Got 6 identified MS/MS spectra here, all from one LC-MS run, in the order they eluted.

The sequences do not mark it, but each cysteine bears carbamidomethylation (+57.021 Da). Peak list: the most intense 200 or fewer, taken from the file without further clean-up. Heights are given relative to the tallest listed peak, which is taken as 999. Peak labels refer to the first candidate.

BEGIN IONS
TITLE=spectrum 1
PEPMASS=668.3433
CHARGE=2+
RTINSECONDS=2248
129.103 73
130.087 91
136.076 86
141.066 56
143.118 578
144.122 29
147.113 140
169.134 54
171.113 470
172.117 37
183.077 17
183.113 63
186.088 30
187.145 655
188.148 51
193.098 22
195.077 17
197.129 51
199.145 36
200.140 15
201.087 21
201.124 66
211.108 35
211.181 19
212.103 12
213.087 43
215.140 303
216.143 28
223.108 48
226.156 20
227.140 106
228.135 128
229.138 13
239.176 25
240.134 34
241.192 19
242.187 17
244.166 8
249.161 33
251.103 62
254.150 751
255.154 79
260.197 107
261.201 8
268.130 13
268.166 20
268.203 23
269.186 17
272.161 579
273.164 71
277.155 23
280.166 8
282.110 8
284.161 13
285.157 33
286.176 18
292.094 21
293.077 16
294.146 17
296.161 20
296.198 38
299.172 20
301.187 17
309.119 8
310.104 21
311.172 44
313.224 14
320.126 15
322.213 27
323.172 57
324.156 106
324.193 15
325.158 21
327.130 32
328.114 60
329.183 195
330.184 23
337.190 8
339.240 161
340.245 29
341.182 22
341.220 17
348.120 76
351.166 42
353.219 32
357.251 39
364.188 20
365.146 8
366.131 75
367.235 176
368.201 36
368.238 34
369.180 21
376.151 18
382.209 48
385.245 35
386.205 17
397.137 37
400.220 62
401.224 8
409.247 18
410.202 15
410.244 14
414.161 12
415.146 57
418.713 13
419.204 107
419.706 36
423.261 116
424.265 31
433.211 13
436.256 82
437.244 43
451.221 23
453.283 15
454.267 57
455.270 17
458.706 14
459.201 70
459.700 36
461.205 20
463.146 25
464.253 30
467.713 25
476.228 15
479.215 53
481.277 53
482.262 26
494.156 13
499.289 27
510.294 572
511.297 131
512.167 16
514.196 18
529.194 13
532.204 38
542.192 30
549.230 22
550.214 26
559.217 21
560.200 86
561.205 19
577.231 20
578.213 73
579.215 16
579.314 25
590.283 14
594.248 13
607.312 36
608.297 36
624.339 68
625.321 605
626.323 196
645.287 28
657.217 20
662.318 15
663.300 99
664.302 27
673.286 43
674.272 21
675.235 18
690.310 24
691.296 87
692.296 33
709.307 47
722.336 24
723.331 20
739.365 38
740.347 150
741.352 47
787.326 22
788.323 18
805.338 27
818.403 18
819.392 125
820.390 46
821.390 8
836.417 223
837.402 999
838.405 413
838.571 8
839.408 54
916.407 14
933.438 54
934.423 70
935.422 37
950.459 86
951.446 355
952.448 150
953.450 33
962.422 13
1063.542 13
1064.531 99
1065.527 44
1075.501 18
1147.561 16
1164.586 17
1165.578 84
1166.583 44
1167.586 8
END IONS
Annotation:
- y1, 147.113
- y2, 260.197
- y3, 423.261
- y4, 510.294
- y5, 625.321
- y6, 740.347
- y7, 837.402
- y7++, 419.204
- y8, 951.446
- y8++, 476.228
- y9, 1064.531
- y10, 1165.578
- b2, 171.113
- b3, 272.161
- b4, 385.245
- b5, 499.289
- y1-H2O, 129.103
- y1-NH3, 130.087
- y2-H2O, 242.187
- y5-H2O, 607.312
- y5-NH3, 608.297
- y6-H2O, 722.336
- y7-H2O, 819.392
- y7-H2O++, 410.202
- y8-H2O, 933.438
- y8-NH3, 934.423
- y8-NH3++, 467.713
- y10-H2O, 1147.561
- b3-H2O, 254.150
- b4-H2O, 367.235
- b5-H2O, 481.277
- b5-NH3, 482.262
- b6-NH3, 579.314
- a2, 143.118
- a3, 244.166
- a4, 357.251
- internal VT-H2O, 183.113
- internal TL-CO, 187.145
- internal TL-H2O, 197.129
- internal LN-CO, 200.140
- internal VT, 201.124
- internal NP, 212.103
- internal PD, 213.087
- internal TL, 215.140
- internal SY-CO, 223.108
- internal LN, 228.135
- internal YI-CO, 249.161
- internal SY, 251.103
- internal YI, 277.155
- internal TLN-H2O, 311.172
- internal NPD, 327.130
- internal PDN(+0.98), 328.114
- internal TLN, 329.183
- internal N(+0.98)SY-H2O, 348.120
- internal SYI, 364.188
- internal N(+0.98)SY, 366.131
- internal PDN(+0.98)S, 415.146
- internal N(+0.98)SYI, 479.215
- internal PDN(+0.98)SY, 578.213
- internal PDN(+0.98)SYI, 691.296
- imm Y, 136.076
- a2 isotope, 144.122
- b2 isotope, 172.117
- internal TL-CO isotope, 188.148
- internal TL isotope, 216.143
- internal LN isotope, 229.138
- b3-H2O isotope, 255.154
- y2 isotope, 261.201
- b3 isotope, 273.164
- internal TLN isotope, 330.184
- b4-H2O isotope, 368.238
- y7++ isotope, 419.706
- y3 isotope, 424.265
- y4 isotope, 511.297
- internal PDN(+0.98)SY isotope, 579.215
- y5 isotope, 626.323
- internal PDN(+0.98)SYI isotope, 692.296
- y6 isotope, 741.352
- y7-H2O isotope, 820.390
- y7-H2O 2nd isotope, 821.390
- y7 isotope, 838.405
- y7 2nd isotope, 839.408
- y8-NH3 isotope, 935.422
- y8 isotope, 952.448
- y8 2nd isotope, 953.450
- y9 isotope, 1065.527
- y10 isotope, 1166.583
- y10 2nd isotope, 1167.586
First choice: AVTLNPDN(+0.98)SYIK
Posterior probability: 0.99
Runners-up: -
Molecular formula: C59H94N14O21; Explained intensity: 76%; Protein's organism: Homo sapiens; Order taken from the database: A1-V2

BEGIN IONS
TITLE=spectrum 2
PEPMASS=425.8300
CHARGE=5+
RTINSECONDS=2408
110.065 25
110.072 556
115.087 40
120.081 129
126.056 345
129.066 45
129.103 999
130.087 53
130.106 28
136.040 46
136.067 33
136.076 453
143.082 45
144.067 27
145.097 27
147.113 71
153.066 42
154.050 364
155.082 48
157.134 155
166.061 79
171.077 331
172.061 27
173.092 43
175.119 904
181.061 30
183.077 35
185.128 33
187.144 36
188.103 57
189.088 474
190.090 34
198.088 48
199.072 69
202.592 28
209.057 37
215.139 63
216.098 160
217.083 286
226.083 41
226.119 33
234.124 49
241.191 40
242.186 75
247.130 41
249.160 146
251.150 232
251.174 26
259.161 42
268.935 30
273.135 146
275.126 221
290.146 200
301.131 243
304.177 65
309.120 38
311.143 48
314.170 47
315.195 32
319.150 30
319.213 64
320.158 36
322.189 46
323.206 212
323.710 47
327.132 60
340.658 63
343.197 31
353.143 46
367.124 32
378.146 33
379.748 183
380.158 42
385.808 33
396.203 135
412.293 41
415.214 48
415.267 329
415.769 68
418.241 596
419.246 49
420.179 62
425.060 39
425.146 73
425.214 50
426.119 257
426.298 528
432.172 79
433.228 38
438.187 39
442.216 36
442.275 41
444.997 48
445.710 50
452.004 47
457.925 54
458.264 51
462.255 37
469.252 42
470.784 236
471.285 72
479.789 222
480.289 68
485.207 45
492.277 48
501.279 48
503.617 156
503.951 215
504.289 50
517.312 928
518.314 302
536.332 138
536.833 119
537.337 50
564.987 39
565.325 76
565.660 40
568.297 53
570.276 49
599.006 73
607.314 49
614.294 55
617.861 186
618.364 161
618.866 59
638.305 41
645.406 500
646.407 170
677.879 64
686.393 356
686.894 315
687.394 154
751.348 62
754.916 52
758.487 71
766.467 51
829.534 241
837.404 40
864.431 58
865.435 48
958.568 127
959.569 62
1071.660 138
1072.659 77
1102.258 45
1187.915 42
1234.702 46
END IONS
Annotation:
- y1, 175.119
- y2, 290.146
- y3, 418.241
- y4, 517.312
- y4++, 259.161
- y5, 645.406
- y5++, 323.206
- y6, 758.487
- y6++, 379.748
- y7, 829.534
- y7++, 415.267
- y8, 958.568
- y8++, 479.789
- y9, 1071.660
- y9++, 536.332
- y10, 1234.702
- y10++, 617.861
- y11++, 686.393
- y11+++, 457.925
- y12++, 754.916
- y12+++, 503.617
- y14+++, 564.987
- b2, 217.083
- b4, 432.172
- b8++, 445.710
- y8-H2O++, 470.784
- y11-NH3++, 677.879
- b2-H2O, 199.072
- b5-H2O, 485.207
- a2, 189.088
- internal TA-CO, 145.097
- internal TA-H2O, 155.082
- internal AI-CO, 157.134
- internal TA, 173.092
- internal AI, 185.128
- internal NT-CO, 188.103
- internal NT-H2O, 198.088
- internal NT, 216.098
- internal LK, 242.186
- internal HH-CO, 247.130
- internal IH, 251.150
- internal HY-CO, 273.135
- internal HH, 275.126
- internal HY, 301.131
- internal LEA, 314.170
- internal AIH, 322.189
- internal VKD, 343.197
- internal ALKV, 412.293
- internal HHY, 438.187
- imm H, 110.072
- imm Y, 136.076
- a2 isotope, 190.090
- y5++ isotope, 323.710
- y7++ isotope, 415.769
- y3 isotope, 419.246
- y11+++ isotope, 458.264
- y8-H2O++ isotope, 471.285
- y8++ isotope, 480.289
- y12+++ isotope, 503.951
- y12+++ 2nd isotope, 504.289
- y4 isotope, 518.314
- y9++ isotope, 536.833
- y9++ 2nd isotope, 537.337
- y14+++ isotope, 565.325
- y14+++ 2nd isotope, 565.660
- y10++ isotope, 618.364
- y10++ 2nd isotope, 618.866
- y5 isotope, 646.407
- y11++ isotope, 686.894
- y11++ 2nd isotope, 687.394
- y8 isotope, 959.569
- y9 isotope, 1072.659
First choice: SENTAIHHYLEALKVKDR with an M+1 precursor
Posterior probability: 0.90
Runners-up: -
Molecular formula: C93H150N28O29; Explained intensity: 66%; Protein's organism: Homo sapiens; Order taken from the database: S1-E2, N3-T4, A5-I6

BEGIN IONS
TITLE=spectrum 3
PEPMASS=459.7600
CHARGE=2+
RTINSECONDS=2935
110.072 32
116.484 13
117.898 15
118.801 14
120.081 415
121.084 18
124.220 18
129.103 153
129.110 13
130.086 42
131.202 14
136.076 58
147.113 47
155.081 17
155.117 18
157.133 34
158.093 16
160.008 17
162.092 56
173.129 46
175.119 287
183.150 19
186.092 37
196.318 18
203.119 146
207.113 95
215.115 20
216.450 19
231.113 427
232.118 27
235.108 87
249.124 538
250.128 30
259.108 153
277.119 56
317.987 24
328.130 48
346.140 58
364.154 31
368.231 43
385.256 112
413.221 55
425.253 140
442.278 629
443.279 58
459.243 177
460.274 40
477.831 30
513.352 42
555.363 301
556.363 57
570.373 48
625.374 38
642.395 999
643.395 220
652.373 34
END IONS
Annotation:
- y1, 175.119
- y3, 385.256
- y4, 442.278
- y5, 555.363
- y6, 642.395
- b2, 277.119
- b3, 364.154
- y1-NH3, 158.093
- y3-NH3, 368.231
- y4-NH3, 425.253
- y6-NH3, 625.374
- b2-H2O, 259.108
- b3-H2O, 346.140
- a2, 249.124
- internal GP, 155.081
- internal FS-CO, 207.113
- internal FS, 235.108
- imm F, 120.081
- imm F isotope, 121.084
- a2 isotope, 250.128
- y4 isotope, 443.279
- y5 isotope, 556.363
- y6 isotope, 643.395
First choice: (+42.01)-SFSLGPLR
Posterior probability: 0.90
Runners-up: -
Molecular formula: C42H67N11O12; Explained intensity: 71%; Protein's organism: Homo sapiens; Order taken from the database: S1-F2, P6-L7

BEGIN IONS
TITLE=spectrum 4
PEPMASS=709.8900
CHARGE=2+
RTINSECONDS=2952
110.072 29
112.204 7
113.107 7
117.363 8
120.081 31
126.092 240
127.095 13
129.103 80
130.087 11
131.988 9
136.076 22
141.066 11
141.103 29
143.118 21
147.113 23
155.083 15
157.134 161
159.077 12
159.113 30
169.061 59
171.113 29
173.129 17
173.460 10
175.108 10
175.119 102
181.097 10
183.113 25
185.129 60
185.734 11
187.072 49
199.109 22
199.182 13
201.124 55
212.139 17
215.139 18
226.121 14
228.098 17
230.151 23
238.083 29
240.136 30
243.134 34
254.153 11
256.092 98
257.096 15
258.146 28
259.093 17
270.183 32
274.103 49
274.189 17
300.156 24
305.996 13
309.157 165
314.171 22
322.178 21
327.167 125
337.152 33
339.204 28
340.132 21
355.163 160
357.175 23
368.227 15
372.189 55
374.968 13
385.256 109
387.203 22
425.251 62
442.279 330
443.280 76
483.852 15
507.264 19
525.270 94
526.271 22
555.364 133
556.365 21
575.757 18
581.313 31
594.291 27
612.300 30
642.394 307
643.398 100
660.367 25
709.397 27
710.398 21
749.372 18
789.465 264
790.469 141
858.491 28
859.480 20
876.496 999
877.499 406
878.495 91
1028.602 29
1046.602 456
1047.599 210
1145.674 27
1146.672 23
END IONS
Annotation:
- y1, 175.119
- y3, 385.256
- y4, 442.279
- y5, 555.364
- y6, 642.394
- y7, 789.465
- y8, 876.496
- y9, 1046.602
- y10, 1145.674
- b2, 187.072
- b3, 274.103
- y3-NH3, 368.227
- y4-NH3, 425.251
- y8-H2O, 858.491
- b2-H2O, 169.061
- b3-H2O, 256.092
- b4-H2O, 355.163
- b5-H2O, 525.270
- b6-H2O, 612.300
- a2, 159.077
- internal GP, 155.083
- internal LG, 171.113
- internal SL-CO, 173.129
- internal SL-H2O, 183.113
- internal SL, 201.124
- internal K(+42.01)S-CO, 230.151
- internal K(+42.01)S-H2O, 240.136
- internal K(+42.01)S, 258.146
- internal VK(+42.01), 270.183
- imm F, 120.081
- imm K(ac)-NH3, 126.092
- imm K(ac), 143.118
- imm K(ac)-NH3 isotope, 127.095
- b3-H2O isotope, 257.096
- y4 isotope, 443.280
- b5-H2O isotope, 526.271
- y5 isotope, 556.365
- y6 isotope, 643.398
- y7 isotope, 790.469
- y8 isotope, 877.499
- y8 2nd isotope, 878.495
- y9 isotope, 1047.599
- y10 isotope, 1146.672
First choice: EGSVK(+42.01)SFSLGPLR
Posterior probability: 0.99
Runners-up: -
Molecular formula: C63H103N17O20; Explained intensity: 76%; Protein's organism: Homo sapiens; Order taken from the database: E1-G2, P11-L12

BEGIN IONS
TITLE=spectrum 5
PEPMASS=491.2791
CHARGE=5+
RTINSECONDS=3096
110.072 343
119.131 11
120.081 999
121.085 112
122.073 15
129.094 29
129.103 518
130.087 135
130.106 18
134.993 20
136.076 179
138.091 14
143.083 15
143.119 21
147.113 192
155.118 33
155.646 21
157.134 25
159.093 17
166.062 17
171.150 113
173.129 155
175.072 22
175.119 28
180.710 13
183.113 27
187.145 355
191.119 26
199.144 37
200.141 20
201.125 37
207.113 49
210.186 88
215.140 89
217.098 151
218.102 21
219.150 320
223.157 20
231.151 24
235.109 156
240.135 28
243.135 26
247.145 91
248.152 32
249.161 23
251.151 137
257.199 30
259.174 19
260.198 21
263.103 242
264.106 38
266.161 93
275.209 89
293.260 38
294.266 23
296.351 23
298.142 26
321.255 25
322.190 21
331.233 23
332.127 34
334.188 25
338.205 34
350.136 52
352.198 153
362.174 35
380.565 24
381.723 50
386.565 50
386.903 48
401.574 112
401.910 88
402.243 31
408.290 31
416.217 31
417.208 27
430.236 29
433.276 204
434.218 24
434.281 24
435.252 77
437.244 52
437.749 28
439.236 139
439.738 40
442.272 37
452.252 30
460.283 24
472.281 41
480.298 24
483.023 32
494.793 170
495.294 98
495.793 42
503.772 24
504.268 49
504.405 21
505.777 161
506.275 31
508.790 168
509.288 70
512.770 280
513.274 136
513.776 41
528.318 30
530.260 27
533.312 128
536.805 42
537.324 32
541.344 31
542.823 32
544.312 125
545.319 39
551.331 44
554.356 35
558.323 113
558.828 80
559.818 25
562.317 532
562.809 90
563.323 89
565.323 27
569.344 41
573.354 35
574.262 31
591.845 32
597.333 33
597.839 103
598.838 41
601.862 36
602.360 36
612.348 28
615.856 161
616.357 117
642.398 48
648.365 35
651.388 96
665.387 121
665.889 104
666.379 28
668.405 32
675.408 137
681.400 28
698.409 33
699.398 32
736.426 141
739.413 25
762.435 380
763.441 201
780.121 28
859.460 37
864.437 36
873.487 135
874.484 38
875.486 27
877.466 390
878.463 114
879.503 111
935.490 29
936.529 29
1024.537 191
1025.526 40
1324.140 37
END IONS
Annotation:
- y1, 147.113
- y2, 275.209
- y4, 433.276
- y5, 562.317
- y6, 675.408
- y6++, 338.205
- y7, 762.435
- y7++, 381.723
- y8, 877.466
- y8++, 439.236
- y9, 1024.537
- y9++, 512.770
- b2, 215.140
- b3, 352.198
- b4, 480.298
- b5, 551.331
- b6, 698.409
- b11++, 615.856
- b12++, 665.387
- y1-H2O, 129.103
- y1-NH3, 130.087
- y2-H2O, 257.199
- y5-H2O, 544.312
- y8-H2O, 859.460
- y8-H2O++, 430.236
- y9-H2O++, 503.772
- b3-H2O, 334.188
- b5-H2O, 533.312
- a2, 187.145
- internal VV-CO, 171.150
- internal SI-CO, 173.129
- internal SI-H2O, 183.113
- internal VV, 199.144
- internal KA, 200.141
- internal SI, 201.125
- internal FV-CO, 219.150
- internal LH-CO, 223.157
- internal FD-CO, 235.109
- internal IE, 243.135
- internal FV, 247.145
- internal LH, 251.151
- internal FD, 263.103
- internal HK, 266.161
- internal FDS-H2O, 332.127
- internal FDS, 350.136
- internal VFD, 362.174
- internal ESAK, 416.217
- imm H, 110.072
- imm F, 120.081
- imm F isotope, 121.085
- y1-H2O isotope, 130.106
- internal FD isotope, 264.106
- y4 isotope, 434.281
- y8++ isotope, 439.738
- y9++ isotope, 513.274
- y9++ 2nd isotope, 513.776
- y5-H2O isotope, 545.319
- y5 isotope, 563.323
- b11++ isotope, 616.357
- b12++ isotope, 665.889
- y7 isotope, 763.441
- y8 isotope, 878.463
First choice: TLHKAFKGSIFVVFDSIESAKK
Posterior probability: 0.99
Runners-up: -
Molecular formula: C115H182N28O31; Explained intensity: 65%; Protein's organism: Homo sapiens; Order taken from the database: T1-L2, K7-F11, S19-A20

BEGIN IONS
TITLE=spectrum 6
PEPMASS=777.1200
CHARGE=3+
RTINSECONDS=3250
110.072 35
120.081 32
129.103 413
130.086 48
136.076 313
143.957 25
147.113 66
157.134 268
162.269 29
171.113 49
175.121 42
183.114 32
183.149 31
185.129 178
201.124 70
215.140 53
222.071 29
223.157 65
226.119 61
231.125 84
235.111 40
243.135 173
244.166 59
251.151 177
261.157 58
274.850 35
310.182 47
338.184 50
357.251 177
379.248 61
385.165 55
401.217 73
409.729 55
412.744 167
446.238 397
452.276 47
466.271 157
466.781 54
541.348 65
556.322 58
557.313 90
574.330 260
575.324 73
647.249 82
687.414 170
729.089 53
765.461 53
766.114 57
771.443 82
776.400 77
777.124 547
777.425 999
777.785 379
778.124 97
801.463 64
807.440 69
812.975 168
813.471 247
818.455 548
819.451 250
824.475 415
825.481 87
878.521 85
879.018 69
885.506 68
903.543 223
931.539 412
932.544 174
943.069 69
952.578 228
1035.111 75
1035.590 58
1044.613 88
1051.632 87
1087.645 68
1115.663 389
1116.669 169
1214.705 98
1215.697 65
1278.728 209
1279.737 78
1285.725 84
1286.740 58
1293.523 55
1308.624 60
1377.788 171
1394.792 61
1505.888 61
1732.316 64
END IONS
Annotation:
- y1, 147.113
- y2, 261.157
- y4, 446.238
- y5, 574.330
- y6, 687.414
- y7, 824.475
- y7++, 412.744
- y8, 952.578
- y9, 1051.632
- y10, 1214.705
- y11, 1285.725
- y14++, 813.471
- b5, 541.348
- b7, 818.455
- b7++, 409.729
- b8, 931.539
- b8++, 466.271
- b9, 1044.613
- b10, 1115.663
- b11, 1278.728
- b12, 1377.788
- b13, 1505.888
- b15++, 878.521
- b18++, 1035.111
- y1-H2O, 129.103
- y1-NH3, 130.086
- y5-NH3, 557.313
- y7-NH3, 807.440
- b7-NH3++, 401.217
- b14-H2O++, 812.975
- a8, 903.543
- precursor-NH3+++, 771.443
- precursor+++, 777.124
- internal LA-CO, 157.134
- internal LA, 185.129
- internal HL-CO, 223.157
- internal HL, 251.151
- internal KHL, 379.248
- imm H, 110.072
- imm Y, 136.076
- b7 isotope, 819.451
- y7 isotope, 825.481
- b15++ isotope, 879.018
- b8 isotope, 932.544
- b10 isotope, 1116.669
- b11 isotope, 1279.737
- y11 isotope, 1286.740
First choice: SRLALYNLLAYVKHLKGQNK
Posterior probability: 0.98
Runners-up: -
Molecular formula: C107H177N31O27; Explained intensity: 68%; Protein's organism: Homo sapiens; Order taken from the database: S1-L5, G17-Q18

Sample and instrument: The sample derives from Homo sapiens. enzyme=trypsin. Fragmentation technique: HCD.